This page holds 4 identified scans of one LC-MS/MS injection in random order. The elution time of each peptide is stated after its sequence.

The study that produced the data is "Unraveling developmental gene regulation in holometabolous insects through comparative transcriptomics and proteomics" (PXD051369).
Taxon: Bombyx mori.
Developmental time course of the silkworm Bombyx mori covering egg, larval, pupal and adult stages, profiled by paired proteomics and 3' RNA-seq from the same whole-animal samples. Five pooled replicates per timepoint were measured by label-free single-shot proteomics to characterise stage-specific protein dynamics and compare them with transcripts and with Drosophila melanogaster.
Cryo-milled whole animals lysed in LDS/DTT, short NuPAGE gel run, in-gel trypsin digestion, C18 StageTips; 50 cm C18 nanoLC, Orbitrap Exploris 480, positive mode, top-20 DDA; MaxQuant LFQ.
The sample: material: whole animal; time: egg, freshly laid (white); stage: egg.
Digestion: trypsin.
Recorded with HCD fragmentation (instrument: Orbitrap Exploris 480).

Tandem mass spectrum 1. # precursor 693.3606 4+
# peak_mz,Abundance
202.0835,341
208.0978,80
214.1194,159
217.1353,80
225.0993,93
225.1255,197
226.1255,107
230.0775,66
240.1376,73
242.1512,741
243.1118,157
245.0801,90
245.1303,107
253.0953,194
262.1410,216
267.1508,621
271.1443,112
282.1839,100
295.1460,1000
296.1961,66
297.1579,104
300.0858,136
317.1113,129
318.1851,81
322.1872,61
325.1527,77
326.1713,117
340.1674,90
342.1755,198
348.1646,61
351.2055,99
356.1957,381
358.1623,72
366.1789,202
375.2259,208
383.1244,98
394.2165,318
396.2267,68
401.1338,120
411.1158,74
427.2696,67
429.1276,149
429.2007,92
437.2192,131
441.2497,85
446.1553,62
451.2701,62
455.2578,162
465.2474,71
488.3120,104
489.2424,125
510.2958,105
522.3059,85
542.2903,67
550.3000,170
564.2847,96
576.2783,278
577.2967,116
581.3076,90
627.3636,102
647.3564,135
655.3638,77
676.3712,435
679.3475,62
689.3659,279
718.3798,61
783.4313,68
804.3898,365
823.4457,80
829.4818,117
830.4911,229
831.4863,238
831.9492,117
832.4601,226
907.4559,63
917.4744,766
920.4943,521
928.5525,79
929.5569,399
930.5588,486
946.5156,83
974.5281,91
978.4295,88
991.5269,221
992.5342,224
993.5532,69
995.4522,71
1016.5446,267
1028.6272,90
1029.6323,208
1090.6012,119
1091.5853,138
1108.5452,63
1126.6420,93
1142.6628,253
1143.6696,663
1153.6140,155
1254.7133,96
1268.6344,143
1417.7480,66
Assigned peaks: 202.0835: b2 | 282.1839: int. LPA | 300.0858: b3-NH3 | 317.1113: b3 | 322.1872: int. ALH | 326.1713: int. DLP | 358.1623: int. DEI | 366.1789: int. LHD | 429.1276: b4-NH3 | 429.2007: int. DEIA | 437.2192: int. ALHD | 446.1553: b4 | 465.2474: int. IDHV | 489.2424: y4 | 510.2958: int. PAIID | 576.2783: y5 | 647.3564: int. PAIIDH | 689.3659: y6 | 783.4313: y14^2+ | 804.3898: y7 | 823.4457: y15-NH3^2+ | 831.9492: y15^2+ | 917.4744: y8 | 978.4295: b9-NH3 | 995.4522: b9 | 1016.5446: y9 | 1108.5452: b10 | 1153.6140: y10 | 1268.6344: y11
Candidates, best first:
1) SNDEIALHDLPAIIDHVLDISGQER (confidence 99%)
Eluted at 114.2 min

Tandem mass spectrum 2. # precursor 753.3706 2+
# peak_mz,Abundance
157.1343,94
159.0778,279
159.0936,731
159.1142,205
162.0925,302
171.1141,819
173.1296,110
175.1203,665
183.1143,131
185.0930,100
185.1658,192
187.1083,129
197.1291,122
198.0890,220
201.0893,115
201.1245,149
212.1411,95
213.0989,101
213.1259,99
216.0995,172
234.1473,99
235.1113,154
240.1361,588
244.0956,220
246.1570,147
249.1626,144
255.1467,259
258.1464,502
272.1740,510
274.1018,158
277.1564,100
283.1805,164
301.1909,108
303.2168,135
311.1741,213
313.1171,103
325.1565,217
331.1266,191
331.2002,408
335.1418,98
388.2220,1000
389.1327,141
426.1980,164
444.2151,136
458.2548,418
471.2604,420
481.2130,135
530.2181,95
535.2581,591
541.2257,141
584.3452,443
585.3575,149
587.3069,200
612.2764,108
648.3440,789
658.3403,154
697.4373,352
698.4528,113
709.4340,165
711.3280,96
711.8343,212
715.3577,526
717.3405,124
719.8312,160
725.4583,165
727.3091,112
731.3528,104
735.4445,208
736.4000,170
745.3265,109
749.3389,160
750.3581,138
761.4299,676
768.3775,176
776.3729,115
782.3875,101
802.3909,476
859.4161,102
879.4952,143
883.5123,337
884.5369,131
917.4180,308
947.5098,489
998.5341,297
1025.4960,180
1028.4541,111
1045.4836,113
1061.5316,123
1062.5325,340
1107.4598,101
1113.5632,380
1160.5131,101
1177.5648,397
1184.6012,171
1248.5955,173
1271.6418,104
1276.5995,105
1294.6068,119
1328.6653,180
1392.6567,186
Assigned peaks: 159.0936: Imm-W | 171.1141: b2 | 198.0890: int. GSA-H2O | 216.0995: int. GSA | 234.1473: y2 | 240.1361: b3-H2O | 258.1464: b3 | 311.1741: b4-H2O | 331.1266: int. GSAD | 331.2002: y3 | 388.2220: y4 | 389.1327: int. SADD | 426.1980: b5-H2O | 444.2151: b5 | 471.2604: y5-CH4SO | 535.2581: y5 | 541.2257: b6-H2O | 584.3452: y6-CH4SO | 648.3440: y6 | 727.3091: b7-H2O | 745.3265: b7 | 761.4299: y7 | 883.5123: y8-CH4SO | 947.5098: y8 | 998.5341: y9-CH4SO | 1062.5325: y9 | 1113.5632: y10-CH4SO | 1177.5648: y10 | 1184.6012: y11-CH4SO | 1248.5955: y11 | 1271.6418: y12-CH4SO | 1328.6653: y13-CH4SO | 1392.6567: y13
Candidates, best first:
1) LGSADDWLLM(+15.99)GPSK (confidence 99%)
Eluted at 94.5 min

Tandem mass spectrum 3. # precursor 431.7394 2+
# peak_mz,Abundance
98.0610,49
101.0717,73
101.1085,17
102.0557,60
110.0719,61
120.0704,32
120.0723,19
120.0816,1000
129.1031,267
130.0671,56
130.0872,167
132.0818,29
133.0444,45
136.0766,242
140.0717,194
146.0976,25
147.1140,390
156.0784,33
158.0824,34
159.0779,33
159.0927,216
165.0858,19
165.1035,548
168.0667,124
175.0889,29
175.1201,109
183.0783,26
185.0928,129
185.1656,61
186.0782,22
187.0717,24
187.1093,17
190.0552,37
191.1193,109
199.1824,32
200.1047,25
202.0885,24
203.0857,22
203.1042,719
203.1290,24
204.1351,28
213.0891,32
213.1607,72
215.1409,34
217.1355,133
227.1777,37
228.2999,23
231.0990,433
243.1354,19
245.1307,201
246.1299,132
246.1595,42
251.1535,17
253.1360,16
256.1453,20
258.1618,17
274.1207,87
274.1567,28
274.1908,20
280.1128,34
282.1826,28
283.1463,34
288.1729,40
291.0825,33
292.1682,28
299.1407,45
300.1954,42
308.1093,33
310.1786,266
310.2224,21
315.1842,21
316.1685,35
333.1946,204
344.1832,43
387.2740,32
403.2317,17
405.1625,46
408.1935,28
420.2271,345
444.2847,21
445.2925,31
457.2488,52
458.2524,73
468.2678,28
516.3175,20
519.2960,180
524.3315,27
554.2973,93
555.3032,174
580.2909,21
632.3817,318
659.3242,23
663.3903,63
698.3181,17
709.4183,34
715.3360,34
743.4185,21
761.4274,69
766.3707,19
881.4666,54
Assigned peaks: 101.1085: Imm-K | 102.0557: Imm-E | 129.1031: y1-H2O | 130.0872: y1-NH3 | 147.1140: y1 | 159.0927: Imm-W | 203.1042: a2 | 213.0891: b2-H2O | 231.0990: b2 | 282.1826: int. LVS-H2O | 300.1954: int. LVS | 315.1842: y2-H2O | 316.1685: y2-NH3 | 333.1946: y2 | 344.1832: b3 | 420.2271: y3 | 519.2960: y4 | 632.3817: y5 | 743.4185: y6-H2O | 761.4274: y6
Candidates, best first:
1) TELVSWK (confidence 99%)
Eluted at 63.4 min

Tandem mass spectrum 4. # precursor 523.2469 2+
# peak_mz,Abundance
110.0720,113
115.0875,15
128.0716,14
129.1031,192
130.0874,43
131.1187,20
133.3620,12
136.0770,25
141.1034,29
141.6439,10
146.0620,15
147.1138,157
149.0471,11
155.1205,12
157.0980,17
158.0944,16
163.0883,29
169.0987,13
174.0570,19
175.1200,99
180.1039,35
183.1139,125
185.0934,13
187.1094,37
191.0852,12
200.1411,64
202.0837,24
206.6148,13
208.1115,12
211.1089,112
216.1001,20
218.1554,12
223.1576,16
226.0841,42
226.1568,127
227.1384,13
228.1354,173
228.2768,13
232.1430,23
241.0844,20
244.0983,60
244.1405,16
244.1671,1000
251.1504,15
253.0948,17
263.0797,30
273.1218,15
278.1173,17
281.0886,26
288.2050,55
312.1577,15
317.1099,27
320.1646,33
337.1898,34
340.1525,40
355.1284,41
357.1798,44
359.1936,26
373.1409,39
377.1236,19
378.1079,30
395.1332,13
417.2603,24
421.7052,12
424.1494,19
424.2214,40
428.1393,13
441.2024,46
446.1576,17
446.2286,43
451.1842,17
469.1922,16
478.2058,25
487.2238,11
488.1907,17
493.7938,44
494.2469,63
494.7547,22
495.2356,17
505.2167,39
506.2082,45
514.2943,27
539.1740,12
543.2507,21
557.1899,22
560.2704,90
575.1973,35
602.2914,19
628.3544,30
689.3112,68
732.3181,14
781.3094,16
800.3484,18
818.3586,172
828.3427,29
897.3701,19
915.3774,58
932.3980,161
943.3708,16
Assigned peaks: 129.1031: y1-H2O | 130.0874: y1-NH3 | 147.1138: y1 | 200.1411: a2 | 202.0837: int. NS | 211.1089: b2-NH3 | 226.1568: y2-H2O | 227.1384: y2-NH3 | 228.1354: b2 | 244.1671: y2 | 317.1099: int. NSD | 340.1525: b3-NH3 | 357.1798: b3 | 359.1936: y3 | 446.1576: int. ENSD | 446.2286: y4 | 469.1922: b4-NH3 | 543.2507: y5-NH3 | 560.2704: y5 | 689.3112: y6 | 800.3484: y7-H2O | 818.3586: y7 | 915.3774: y8-NH3 | 932.3980: y8
Candidates, best first:
1) LNEENSDPK (confidence 99%)
Eluted at 18.5 min